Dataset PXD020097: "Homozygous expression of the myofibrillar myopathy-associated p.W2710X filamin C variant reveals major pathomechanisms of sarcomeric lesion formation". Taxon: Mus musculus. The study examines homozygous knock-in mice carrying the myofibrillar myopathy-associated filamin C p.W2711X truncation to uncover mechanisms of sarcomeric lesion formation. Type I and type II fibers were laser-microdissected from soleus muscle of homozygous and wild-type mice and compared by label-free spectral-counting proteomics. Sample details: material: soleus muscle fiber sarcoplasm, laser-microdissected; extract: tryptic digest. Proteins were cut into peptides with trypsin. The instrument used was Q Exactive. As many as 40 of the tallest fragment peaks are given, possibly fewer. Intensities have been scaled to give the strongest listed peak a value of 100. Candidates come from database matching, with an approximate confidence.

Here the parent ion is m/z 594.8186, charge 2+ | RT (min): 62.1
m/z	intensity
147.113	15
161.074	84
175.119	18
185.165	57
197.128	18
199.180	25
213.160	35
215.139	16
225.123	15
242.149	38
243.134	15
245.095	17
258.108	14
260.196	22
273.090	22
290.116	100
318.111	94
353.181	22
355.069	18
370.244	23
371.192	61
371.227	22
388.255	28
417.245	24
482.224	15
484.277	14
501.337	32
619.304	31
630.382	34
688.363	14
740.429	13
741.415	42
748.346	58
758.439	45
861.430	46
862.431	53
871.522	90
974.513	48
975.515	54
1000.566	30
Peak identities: y1 +K = 147.113 | y2 +L = 260.196 | y3 +Q = 388.255 | y4 +I = 501.337 | y5 +E = 630.382 | y6 +Q = 758.439 | y7 +L = 871.522 | y8 +E = 1000.566 | b2 +[+57.0215]-ME = 318.111 | y3-18 = 370.244 | y3-17 = 371.227 | y6-18 = 740.429 | y6-17 = 741.415 | a1 = 161.074 | a2 = 290.116 | int EL-28 = 215.139 | int EL-18 = 225.123 | int LQ = 242.149 | int EL = 243.134 | int QE = 258.108 | int ELQ-18 = 353.181 | int ELQ = 371.192 | int LQEI = 484.277
Suggested sequence: [+57.0215]-MELQEIQLK (0.40) / [+57.0215]-MEIQEIQLK (0.40)
These differ only by I and L, which have the same mass.
Observed mass: 1187.623 Da